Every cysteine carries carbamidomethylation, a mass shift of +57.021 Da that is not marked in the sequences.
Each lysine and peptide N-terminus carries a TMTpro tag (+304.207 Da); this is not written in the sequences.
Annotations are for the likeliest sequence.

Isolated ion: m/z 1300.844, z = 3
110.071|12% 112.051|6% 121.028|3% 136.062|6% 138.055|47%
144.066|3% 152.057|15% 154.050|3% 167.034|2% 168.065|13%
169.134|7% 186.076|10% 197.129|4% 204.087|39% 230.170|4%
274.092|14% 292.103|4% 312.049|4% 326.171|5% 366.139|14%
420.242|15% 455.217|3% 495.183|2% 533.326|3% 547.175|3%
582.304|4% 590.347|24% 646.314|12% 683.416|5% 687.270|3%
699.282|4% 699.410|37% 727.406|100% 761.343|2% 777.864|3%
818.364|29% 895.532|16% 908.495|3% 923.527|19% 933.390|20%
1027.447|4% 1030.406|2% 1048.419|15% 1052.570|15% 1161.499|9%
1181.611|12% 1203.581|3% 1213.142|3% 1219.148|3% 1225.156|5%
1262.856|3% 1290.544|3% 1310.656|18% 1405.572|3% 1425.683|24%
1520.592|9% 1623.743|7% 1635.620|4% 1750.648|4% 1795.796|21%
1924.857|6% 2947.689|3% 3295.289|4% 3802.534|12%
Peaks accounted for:
646.314,y5
761.343,y6
818.364,y7
933.390,y8
1048.419,y9
1161.499,y10
1290.544,y11
1405.572,y12
1520.592,y13
1635.620,y14
1750.648,y15
420.242,b1
533.326,b2
590.347,b3
727.406,b4
923.527,b6
1052.570,b7
1181.611,b8
1310.656,b9
1425.683,b10
777.864,b11++
1030.406,y9-H2O
582.304,b8-H2O++
1623.743,b12-H3PO4
1795.796,b14-H3PO4
699.410,a4
895.532,a6
169.134,internal PV-CO
197.129,internal PV
326.171,internal PVE
455.217,internal PVEE
699.282,internal PVEEED
110.071,Imm-H
Leading candidate: DLGHPVEEEDES(ph)GDQEDDDDELDDGDRDQDI
Posterior probability: 0.99
Cleavages seen: 21 of 30
Protein: General vesicular transport factor p115 (Uso1, P41542)
Location: 929-959
Observed mass: 3899.510 Da
Order taken from the database: P5-V6, S12-E16, R27-I31

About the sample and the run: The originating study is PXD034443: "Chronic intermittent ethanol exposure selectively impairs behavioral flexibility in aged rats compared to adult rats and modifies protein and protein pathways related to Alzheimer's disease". Material from Rattus norvegicus was analysed. Conditions of this sample: material: hippocampus; time: young adult (8 weeks old at start); extract: phosphopeptide enrichment; tmt mix: ethanol gavage and water gavage rats; fraction: 10. Protein cleavage by trypsin. The instrument in this experiment was Q Exactive HF.